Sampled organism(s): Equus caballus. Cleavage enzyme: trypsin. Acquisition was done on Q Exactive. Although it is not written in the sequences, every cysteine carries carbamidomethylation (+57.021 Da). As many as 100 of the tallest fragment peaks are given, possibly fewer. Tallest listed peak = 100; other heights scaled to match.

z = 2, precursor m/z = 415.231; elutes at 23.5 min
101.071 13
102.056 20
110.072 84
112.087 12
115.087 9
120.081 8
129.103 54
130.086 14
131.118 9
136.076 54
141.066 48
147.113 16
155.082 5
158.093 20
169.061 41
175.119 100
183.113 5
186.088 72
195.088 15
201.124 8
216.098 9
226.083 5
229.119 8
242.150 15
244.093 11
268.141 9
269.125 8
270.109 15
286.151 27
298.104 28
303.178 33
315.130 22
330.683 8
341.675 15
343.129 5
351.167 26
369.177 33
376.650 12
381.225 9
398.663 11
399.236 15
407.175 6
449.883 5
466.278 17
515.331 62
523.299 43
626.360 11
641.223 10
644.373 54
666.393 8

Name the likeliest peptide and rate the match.
ANEVLQR
Posterior probability: 85%

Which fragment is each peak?
101.071 [Q immonium], 102.056 [E immonium], 112.087 [R-NH3 immonium], 158.093 [a2+], 169.061 [b2-NH3+], 175.119 [y1+], 186.088 [b2+], 201.124 [int. EV-CO], 216.098 [int. NE-CO], 226.083 [int. NE-H2O], 229.119 [int. EV], 242.150 [int. LQ], 244.093 [int. NE], 286.151 [y2-NH3+], 298.104 [b3-NH3+], 303.178 [y2+], 315.130 [b3+], 399.236 [y3-NH3+], 515.331 [y4+], 626.360 [y5-H2O+], 644.373 [y5+]